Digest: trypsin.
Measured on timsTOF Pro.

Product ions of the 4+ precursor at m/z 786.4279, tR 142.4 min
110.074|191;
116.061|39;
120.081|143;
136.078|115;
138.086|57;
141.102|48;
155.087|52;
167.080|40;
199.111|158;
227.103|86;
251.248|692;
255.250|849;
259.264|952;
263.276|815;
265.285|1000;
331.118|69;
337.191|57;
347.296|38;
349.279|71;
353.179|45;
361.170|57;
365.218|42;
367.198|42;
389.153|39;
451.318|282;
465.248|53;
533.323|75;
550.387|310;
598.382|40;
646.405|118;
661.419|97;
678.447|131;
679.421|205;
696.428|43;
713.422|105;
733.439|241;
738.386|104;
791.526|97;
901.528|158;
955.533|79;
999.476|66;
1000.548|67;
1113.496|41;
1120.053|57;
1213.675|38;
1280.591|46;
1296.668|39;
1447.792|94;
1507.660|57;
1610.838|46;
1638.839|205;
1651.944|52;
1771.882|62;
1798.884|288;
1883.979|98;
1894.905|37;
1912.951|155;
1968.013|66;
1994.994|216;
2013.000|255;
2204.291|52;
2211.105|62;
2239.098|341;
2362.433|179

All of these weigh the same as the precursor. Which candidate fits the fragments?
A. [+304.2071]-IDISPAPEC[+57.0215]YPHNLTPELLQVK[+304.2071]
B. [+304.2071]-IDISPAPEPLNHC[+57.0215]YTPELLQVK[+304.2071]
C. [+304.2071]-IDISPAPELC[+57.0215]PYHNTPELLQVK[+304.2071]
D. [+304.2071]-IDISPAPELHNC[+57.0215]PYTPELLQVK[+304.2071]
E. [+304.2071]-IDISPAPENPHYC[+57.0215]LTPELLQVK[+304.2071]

E
Ion matches (b and y): 12 for A, 11 for B, 11 for C, 11 for D and 14 for E.

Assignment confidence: 99%
Marked peaks: 353.179 int SPAP; 451.318 y1+; 533.323 b2+; 550.387 y2+; 646.405 b3+; 661.419 y3-NH3+; 678.447 y3+; 733.439 b4+; 738.386 b11++; 791.526 y4+; 901.528 b6+; 1120.053 b17++; 1610.838 a12+; 1638.839 b12+; 1798.884 b13+; 1994.994 b15-H2O+; 2013.000 b15+; 2211.105 a17+; 2239.098 b17+